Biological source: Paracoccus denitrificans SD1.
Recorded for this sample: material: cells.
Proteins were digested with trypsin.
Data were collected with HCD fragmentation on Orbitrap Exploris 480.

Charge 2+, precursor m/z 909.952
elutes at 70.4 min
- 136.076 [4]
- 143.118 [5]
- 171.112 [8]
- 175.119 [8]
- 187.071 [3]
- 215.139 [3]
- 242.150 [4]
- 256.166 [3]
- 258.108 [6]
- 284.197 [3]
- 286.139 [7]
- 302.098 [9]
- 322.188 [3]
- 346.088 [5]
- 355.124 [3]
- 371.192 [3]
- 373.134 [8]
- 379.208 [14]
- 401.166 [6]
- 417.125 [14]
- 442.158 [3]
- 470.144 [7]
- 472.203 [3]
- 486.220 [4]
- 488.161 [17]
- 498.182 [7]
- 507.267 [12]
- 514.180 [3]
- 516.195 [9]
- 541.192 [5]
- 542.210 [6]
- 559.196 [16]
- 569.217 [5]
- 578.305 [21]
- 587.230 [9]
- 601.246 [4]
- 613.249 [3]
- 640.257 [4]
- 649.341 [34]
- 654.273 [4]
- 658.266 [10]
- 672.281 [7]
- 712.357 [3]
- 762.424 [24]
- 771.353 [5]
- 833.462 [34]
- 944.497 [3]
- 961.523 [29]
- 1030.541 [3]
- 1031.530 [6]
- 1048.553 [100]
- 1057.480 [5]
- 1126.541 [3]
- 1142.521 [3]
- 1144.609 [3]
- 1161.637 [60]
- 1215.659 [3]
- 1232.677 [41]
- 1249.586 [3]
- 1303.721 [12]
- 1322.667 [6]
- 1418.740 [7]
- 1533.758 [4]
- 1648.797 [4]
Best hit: VADDDAALSQALAAQGFR, probability 0.99
Modifications: none | Formula: C77H123N23O28 | Bond coverage: 16 of 17 | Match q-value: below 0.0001 | From protein: GCN5-related N-acetyltransferase (Pden_1981, A1B3H9) | Position in protein: 71-88 | Taxon: Paracoccus denitrificans | Precursor neutral mass: 1817.889 Da
Annotation:
143.118 → a2
171.112 → b2
175.119 → y1
187.071 → int AD
256.166 → int AAL
258.108 → int DAA
286.139 → b3
302.098 → int ADD
322.188 → y2
346.088 → int DDD
371.192 → int DAAL
373.134 → int DDAA
379.208 → y3
401.166 → b4
417.125 → int ADDD
498.182 → b5-H2O
507.267 → y4
516.195 → b5
569.217 → b6-H2O
578.305 → y5
587.230 → b6
640.257 → b7-H2O
649.341 → y6
658.266 → b7
762.424 → y7
771.353 → b8
833.462 → y8
944.497 → y9-NH3
961.523 → y9
1030.541 → y10-H2O
1031.530 → y10-NH3
1048.553 → y10
1057.480 → b11
1144.609 → y11-NH3
1161.637 → y11
1215.659 → y12-NH3
1232.677 → y12
1303.721 → y13
1418.740 → y14
1533.758 → y15
1648.797 → y16